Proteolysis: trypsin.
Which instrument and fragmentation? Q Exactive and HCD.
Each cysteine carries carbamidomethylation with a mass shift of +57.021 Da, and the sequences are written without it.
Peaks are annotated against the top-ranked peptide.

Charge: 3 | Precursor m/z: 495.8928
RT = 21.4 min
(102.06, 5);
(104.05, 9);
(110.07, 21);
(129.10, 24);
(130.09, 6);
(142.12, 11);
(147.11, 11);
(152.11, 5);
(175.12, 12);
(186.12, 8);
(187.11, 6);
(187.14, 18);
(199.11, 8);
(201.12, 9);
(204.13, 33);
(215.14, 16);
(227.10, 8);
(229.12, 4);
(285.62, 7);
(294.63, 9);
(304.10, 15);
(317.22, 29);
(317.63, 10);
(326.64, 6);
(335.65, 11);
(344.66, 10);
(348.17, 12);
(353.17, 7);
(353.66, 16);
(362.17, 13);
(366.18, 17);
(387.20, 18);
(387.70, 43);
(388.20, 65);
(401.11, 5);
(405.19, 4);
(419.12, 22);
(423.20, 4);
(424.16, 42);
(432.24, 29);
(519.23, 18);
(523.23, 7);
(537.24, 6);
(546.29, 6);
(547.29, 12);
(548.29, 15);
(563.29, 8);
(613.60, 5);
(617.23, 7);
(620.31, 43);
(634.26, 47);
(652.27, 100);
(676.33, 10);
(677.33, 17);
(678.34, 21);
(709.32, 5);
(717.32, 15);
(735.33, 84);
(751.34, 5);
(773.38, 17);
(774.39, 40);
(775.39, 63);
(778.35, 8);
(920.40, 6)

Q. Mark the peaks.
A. 147.11 = y1, 204.13 = y2, 317.22 = y3, 432.24 = y4, 563.29 = y5, 620.31 = y6, 735.33 = y7, 229.12 = b2, 366.18 = b3, 423.20 = b4, 537.24 = b5, 652.27 = b6, 326.64 = b6++, 751.34 = b7, 129.10 = y1-H2O, 130.09 = y1-NH3, 186.12 = y2-H2O, 187.11 = y2-NH3, 717.32 = y7-H2O, 348.17 = b3-H2O, 405.19 = b4-H2O, 519.23 = b5-H2O, 634.26 = b6-H2O, 317.63 = b6-H2O++, 102.06 = a1, 201.12 = a2, 304.10 = internal-DGM, 419.12 = internal-DGMD, 424.16 = internal-HGND, 104.05 = imm M, 110.07 = imm H

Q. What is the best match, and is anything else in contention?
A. EVHGNDVDGMDLGK
Posterior probability: 0.99

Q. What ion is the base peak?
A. m/z 652.27 is b6: the first 6 residues (EVHGND), charge 1+.

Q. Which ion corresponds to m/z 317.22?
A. m/z 317.22: y3, the last 3 residues (LGK), charge 1+.

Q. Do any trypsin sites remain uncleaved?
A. None present.